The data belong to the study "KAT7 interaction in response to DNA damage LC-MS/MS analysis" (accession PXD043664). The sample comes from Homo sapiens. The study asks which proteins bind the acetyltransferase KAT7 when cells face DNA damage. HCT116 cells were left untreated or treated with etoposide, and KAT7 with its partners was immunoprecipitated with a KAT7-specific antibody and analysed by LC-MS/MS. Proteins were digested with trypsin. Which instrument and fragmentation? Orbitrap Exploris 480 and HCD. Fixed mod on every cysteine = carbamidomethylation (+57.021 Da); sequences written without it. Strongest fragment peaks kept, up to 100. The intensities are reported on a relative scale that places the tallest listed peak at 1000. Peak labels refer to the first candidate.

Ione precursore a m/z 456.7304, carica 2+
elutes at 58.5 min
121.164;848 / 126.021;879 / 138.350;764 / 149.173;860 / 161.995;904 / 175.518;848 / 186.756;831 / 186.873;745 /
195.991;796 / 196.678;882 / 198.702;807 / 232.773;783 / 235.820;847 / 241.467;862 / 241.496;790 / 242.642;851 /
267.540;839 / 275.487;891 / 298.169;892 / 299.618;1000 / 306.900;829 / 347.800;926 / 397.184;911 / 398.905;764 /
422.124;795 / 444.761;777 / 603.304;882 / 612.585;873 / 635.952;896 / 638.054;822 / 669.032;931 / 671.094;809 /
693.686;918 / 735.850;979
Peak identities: 603.304 y5
Rank 1: AHTQAEQK
Posterior probability: 60%